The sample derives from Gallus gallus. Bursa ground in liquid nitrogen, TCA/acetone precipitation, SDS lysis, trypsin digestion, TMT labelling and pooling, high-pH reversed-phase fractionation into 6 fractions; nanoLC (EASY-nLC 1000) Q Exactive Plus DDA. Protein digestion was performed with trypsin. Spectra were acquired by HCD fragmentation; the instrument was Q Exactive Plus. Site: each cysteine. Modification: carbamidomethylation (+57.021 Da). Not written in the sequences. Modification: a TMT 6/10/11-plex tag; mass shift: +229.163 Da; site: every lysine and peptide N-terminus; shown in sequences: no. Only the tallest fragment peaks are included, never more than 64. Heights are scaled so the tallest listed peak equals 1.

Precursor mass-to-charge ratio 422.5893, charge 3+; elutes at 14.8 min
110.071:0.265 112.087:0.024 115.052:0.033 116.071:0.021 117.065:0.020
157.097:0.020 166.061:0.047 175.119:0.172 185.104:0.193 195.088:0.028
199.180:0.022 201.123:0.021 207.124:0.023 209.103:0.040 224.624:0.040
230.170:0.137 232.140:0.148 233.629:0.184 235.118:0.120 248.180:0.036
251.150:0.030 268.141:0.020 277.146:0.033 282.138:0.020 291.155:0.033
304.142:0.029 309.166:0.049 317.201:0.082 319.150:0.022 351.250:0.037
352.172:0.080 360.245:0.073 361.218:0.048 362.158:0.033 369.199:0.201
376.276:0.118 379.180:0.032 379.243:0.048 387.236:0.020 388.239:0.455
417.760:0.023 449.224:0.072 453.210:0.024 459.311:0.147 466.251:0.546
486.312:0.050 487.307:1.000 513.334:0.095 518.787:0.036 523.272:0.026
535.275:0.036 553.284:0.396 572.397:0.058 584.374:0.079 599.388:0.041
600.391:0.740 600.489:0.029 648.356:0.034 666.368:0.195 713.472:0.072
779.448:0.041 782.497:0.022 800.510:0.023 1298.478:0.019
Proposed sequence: SAVLLSPHGR
Conf.: very strong, 99%
Mods: only the fixed ones | Calculated monoisotopic mass: 1264.7455 Da | Precursor mass error: +0.5 ppm | Intensity explained: 82% | Source protein: KN motif and ankyrin repeat domains 3 (KANK3, A0A8V1AIP0) | Order taken from the database: none
Peak identities: 110.071 imm(H) | 112.087 imm(R-17) | 175.119 y1 | 185.104 y3^2+ | 195.088 internal-HG | 201.123 internal-LS | 207.124 internal-PH-28 | 230.170 intact tag | 232.140 y2 | 233.629 y4^2+ | 235.118 internal-PH | 268.141 y5-18^2+ | 277.146 y5^2+ | 317.201 b1 | 352.172 y3-17 | 360.245 a2 | 369.199 y3 | 388.239 b2 | 449.224 y4-17 | 459.311 a3 | 466.251 y4 | 487.307 b3 | 535.275 y5-18 | 553.284 y5 | 572.397 a4 | 600.391 b4 | 648.356 y6-18 | 666.368 y6 | 713.472 b5 | 779.448 y7 | 782.497 b6-18 | 800.510 b6